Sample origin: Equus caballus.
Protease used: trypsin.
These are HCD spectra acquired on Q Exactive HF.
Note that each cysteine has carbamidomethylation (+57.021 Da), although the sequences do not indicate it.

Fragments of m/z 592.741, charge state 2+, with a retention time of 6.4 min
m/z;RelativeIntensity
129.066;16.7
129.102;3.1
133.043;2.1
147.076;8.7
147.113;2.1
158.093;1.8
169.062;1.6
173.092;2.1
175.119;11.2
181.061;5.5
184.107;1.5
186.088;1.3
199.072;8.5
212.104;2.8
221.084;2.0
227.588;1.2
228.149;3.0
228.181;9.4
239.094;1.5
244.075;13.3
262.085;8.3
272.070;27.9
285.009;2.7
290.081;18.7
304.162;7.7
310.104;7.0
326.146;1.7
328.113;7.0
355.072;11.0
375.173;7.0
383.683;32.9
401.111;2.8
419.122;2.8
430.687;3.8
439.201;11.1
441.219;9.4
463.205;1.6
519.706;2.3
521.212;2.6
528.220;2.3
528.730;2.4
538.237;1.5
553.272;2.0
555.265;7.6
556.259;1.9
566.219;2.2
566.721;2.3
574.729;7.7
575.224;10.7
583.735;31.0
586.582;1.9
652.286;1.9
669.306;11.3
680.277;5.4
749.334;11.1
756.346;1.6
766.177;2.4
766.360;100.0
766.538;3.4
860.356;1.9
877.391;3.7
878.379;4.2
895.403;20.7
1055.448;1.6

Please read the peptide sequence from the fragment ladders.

The precursor appears at m/z 592.741 with charge 2+; its neutral mass is 1183.467 Da.

In the y series, reading runs from the C-terminus and begins at water plus a proton (19.018):
y1 175.119: +156.101 = R
y2 304.162: +129.043 = E
y3 441.219: +137.057 = H
y4 555.265: +114.046 = N
y5 669.306: +114.041 = N
y6 766.360: +97.054 = P
y7 895.403: +129.043 = E
Subtracting the last y ion from MH+: 289.07 = maybe C(+57.02) + E; order not shown

The b series goes from the N-terminus, and its starting value is a proton (1.007):
b2 290.081: +289.074 = maybe C(+57.02) + E; order not shown
b3 419.122: +129.041 = E

Sequence with mass gaps: <289.074>EPNNHER.

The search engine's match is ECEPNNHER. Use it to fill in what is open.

The gap of 289.074 is EC(cam), calculated 289.073.
Its calculated mass is 1183.468 Da, and the precursor gives 1183.467.

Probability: 99%
Peak assignments: {"133.043": "imm(C(cam))", "158.093": "y1-NH3", "175.119": "y1", "184.107": "PN-CO internal", "212.104": "PN internal", "262.085": "a2", "272.070": "b2-H2O", "290.081": "b2", "304.162": "y2", "326.146": "PNN internal", "375.173": "y6-NH3 2+", "383.683": "y6 2+", "401.111": "b3-H2O", "419.122": "b3", "439.201": "y7-H2O 2+", "441.219": "y3", "463.205": "PNNH internal", "519.706": "y8-NH3 2+", "528.220": "y8 2+", "538.237": "y4-NH3", "555.265": "y4", "583.735": "prec-H2O 2+", "652.286": "y5-NH3", "669.306": "y5", "749.334": "y6-NH3", "766.360": "y6", "877.391": "y7-H2O", "878.379": "y7-NH3", "895.403": "y7"}